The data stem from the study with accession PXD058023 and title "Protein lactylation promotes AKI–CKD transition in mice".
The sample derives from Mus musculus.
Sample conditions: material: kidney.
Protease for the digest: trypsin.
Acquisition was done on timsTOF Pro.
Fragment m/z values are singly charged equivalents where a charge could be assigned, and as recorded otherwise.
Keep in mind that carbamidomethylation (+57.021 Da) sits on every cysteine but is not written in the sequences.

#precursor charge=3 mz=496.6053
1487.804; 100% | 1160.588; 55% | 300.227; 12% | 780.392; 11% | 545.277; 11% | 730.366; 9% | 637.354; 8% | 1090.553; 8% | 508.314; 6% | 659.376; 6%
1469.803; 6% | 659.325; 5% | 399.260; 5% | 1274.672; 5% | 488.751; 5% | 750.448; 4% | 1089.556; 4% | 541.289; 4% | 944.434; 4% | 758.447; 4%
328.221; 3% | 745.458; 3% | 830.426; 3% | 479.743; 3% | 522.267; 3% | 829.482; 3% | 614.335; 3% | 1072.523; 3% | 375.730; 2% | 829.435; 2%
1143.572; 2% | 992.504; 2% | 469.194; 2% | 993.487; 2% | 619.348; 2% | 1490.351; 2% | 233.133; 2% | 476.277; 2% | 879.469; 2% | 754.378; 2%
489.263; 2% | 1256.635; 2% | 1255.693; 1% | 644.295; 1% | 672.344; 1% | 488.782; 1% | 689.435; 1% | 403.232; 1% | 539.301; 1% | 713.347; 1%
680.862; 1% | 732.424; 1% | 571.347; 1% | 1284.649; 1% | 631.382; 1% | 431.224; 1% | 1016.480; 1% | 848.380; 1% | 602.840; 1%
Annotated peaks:
  522.267 y4
  659.325 y5 +H
  730.366 y6 +A
  829.435 y7 +V
  992.504 y8 +Y
  1089.556 y9 +P
  545.277 y9++
  1160.588 y10 +A
  328.221 b2 +K(+86.04)I
  399.260 b3 +A
  659.376 b5 +PY
  758.447 b6 +V
  829.482 b7 +A
  614.335 b10++ +HNF
  713.347 y6-NH3
  1072.523 y9-NH3
  1143.572 y10-NH3
  1256.635 y11-NH3
  300.227 a2
  631.382 a5
  1487.804 precursor
Best hit: K(+86.04)IAPYVAHNFNK (90%)
Modified residues: hydroxyisobutyrylation on K1; Molecular formula: C70H106N18O18; Error: +0.6 ppm; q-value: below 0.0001